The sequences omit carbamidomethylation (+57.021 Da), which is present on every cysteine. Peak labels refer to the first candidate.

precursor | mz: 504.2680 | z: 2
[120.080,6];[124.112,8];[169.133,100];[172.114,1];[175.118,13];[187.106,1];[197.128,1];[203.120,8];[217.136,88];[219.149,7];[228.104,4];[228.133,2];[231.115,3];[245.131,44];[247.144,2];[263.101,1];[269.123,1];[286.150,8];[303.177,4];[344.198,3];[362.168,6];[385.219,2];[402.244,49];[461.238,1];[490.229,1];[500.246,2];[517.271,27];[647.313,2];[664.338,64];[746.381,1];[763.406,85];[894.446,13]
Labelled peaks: 120.080 -> immonium F; 175.118 -> y1; 203.120 -> internal MV-CO; 217.136 -> a2; 219.149 -> internal VF-CO; 228.133 -> internal VQ; 231.115 -> internal MV; 245.131 -> b2; 247.144 -> internal VF; 263.101 -> internal FD; 286.150 -> y2-NH3; 303.177 -> y2; 344.198 -> b3; 362.168 -> internal VFD; 385.219 -> y3-NH3; 402.244 -> y3; 461.238 -> internal VFDV; 490.229 -> internal FDVQ; 500.246 -> y4-NH3; 517.271 -> y4; 647.313 -> y5-NH3; 664.338 -> y5; 746.381 -> y6-NH3; 763.406 -> y6; 894.446 -> y7
Candidate peptides: {"IMVFDVQR": "very strong, 99%"}
Elemental formula: C45H74N12O12S | Calculated mass: 1006.5270 Da | Mass error: -5.5 ppm | Protein match: Rab-like protein 2B (RABL2B, Q9UNT1) | Protein positions: 98-105 | Taxon: Homo sapiens | Observed mass: 1006.521 Da | Stretches of unproven order: none

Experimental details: The sample material stems from Homo sapiens. Fragmentation technique: HCD.